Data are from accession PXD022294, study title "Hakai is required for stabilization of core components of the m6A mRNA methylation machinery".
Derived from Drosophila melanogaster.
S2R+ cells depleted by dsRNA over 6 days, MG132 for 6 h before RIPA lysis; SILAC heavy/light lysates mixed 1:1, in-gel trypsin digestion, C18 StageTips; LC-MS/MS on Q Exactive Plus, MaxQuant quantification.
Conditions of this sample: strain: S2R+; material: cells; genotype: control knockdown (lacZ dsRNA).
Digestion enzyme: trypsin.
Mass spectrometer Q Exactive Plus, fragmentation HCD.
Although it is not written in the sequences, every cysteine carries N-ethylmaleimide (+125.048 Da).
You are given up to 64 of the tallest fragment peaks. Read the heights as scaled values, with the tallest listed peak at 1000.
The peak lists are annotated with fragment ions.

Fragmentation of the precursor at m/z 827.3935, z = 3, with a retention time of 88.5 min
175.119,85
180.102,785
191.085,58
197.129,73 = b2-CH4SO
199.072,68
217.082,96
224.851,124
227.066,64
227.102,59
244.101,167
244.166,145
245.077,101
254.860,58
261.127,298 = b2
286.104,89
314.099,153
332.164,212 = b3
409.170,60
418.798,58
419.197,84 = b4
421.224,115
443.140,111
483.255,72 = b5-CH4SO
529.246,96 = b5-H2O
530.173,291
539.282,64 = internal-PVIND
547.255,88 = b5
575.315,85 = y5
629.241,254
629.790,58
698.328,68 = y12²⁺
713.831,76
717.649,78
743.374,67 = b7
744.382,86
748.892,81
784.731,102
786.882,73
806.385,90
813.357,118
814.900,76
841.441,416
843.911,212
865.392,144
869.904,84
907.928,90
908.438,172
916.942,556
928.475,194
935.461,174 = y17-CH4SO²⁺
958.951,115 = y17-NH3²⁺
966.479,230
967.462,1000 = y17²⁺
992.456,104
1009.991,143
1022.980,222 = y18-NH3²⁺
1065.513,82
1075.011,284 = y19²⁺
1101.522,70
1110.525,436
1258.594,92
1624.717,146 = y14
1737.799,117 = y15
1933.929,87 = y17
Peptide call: IM(ox)ASQPVINDTEM(ox)ETNVGKENK
Confidence: probable, 90%
Other candidates: none found
Elemental formula: C101H170N28O40S2
Calculated monoisotopic mass: 2479.1571 Da
Error: +0.7 ppm
Explained intensity: 33%
Protein match: Something that sticks like glue, isoform A (snama, Q9XZ21)
Location: 787-808
Measured neutral mass: 2479.159 Da
Residues whose order the peaks leave open: I1-M2, P6-V7, N9-D10, T11-V17, G18-K22